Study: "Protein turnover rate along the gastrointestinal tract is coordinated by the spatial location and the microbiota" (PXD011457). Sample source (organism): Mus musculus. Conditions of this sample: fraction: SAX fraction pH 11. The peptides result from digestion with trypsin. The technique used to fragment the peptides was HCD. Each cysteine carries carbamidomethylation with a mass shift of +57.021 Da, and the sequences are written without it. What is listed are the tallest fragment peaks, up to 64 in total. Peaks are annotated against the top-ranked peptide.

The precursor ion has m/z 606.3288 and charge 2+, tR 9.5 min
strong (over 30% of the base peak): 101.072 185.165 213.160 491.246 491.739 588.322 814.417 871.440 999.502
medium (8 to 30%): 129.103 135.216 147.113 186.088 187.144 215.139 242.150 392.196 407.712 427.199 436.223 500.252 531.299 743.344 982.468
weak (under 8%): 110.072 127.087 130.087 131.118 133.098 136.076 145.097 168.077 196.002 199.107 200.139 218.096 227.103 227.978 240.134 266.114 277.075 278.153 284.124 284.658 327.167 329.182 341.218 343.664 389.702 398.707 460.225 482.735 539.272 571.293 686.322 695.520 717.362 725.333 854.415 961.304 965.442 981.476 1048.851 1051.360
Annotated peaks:
m/z 147.113: y1
m/z 531.299: y5
m/z 588.322: y6
m/z 717.362: y7
m/z 814.417: y8
m/z 407.712: y8²⁺
m/z 871.440: y9
m/z 436.223: y9²⁺
m/z 999.502: y10
m/z 500.252: y10²⁺
m/z 213.160: b2
m/z 341.218: b3
m/z 129.103: y1-H2O
m/z 130.087: y1-NH3
m/z 571.293: y6-NH3
m/z 398.707: y8-H2O²⁺
m/z 854.415: y9-NH3
m/z 982.468: y10-NH3
m/z 491.246: y10-H2O²⁺
m/z 491.739: y10-NH3²⁺
m/z 185.165: a2
m/z 186.088: int(QG)
m/z 199.107: int(PE-CO)
m/z 227.103: int(PE)
m/z 242.150: int(IQ)
m/z 266.114: int(GPE-H2O)
m/z 284.124: int(GPE)
m/z 101.072: Imm-Q
Top hit: VIQGPEGGGNRK
Est. probability: 99%
Competing matches: none close
Modified residues: none | Formula: C50H86N18O17 | Cleavages seen: 7 of 11 | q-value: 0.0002 | From protein: Unconventional myosin-Ia (Myo1a, O88329) | Position in protein: 1016-1027